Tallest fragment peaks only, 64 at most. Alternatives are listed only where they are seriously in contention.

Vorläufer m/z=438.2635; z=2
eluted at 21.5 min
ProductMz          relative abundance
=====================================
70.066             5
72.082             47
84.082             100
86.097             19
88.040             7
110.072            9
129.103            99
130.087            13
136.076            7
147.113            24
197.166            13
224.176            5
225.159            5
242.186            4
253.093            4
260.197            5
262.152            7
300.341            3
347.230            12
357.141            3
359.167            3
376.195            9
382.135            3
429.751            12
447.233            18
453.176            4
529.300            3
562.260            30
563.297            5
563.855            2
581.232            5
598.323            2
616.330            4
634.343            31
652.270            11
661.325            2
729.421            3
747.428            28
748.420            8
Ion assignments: {"147.113": "y1", "260.197": "y2", "347.230": "y3", "634.343": "y6", "747.428": "y7", "242.186": "b2", "529.300": "b5", "616.330": "b6", "729.421": "b7", "129.103": "y1-H2O", "130.087": "y1-NH3", "224.176": "b2-H2O", "225.159": "b2-NH3", "598.323": "b6-H2O", "429.751": "prec-NH3(2+)", "84.082": "imm. K-NH3", "86.097": "imm. L/I", "88.040": "imm. D"}
Best candidate: KLATDSLK
Confidence: 0.99
Molecular formula: C38H70N10O13
Monoisotopic mass: 874.5124 Da
Protein match: Small ribosomal subunit protein eS1 (RPS3A, O97313)

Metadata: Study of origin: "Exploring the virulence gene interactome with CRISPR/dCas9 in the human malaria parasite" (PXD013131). Sample origin: Plasmodium falciparum 3D7. Digestion was done with trypsin. Spectra from Q Exactive HF-X, fragmentation method HCD.